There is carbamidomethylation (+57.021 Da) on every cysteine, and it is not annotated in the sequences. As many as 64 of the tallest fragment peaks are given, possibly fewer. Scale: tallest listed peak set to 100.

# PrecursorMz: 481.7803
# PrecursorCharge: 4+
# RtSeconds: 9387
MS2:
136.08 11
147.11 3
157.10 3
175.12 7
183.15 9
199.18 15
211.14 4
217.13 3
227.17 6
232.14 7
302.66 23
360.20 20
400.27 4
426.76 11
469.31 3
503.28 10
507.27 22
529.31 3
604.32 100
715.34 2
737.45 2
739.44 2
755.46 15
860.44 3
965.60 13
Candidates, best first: {"ILKATIDPLVGAQPFQGR": "about even, 50%", "IIKATIDPLVGAQPFQGR": "about even, 50%"}
Neutral mass: 1923.092 Da
Labelled peaks, assuming the first: 604.32 = y5 | 302.66 = y5(2+) | 507.27 = y4 | 360.20 = y3 | 199.18 = a2 | 755.46 = b7 | 965.60 = b9 | 426.76 = b8(2+) | 183.15 = internal PL-CO | 175.12 = y1 | 232.14 = y2 | 227.17 = b2 | 211.14 = internal PL | 860.44 = y8 | 157.10 = internal VG | 737.45 = b7-H2O

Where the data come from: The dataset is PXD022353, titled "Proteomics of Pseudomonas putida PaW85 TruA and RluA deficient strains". The material is from Pseudomonas putida KT2440. The sample: strain: PaW85 (KT2440 isogenic); material: whole cells; genotype: rluA deletion; medium: M9 glucose + casamino acids; time: mid-log phase. Peptides were generated by digestion with trypsin. Which instrument? LTQ Orbitrap XL.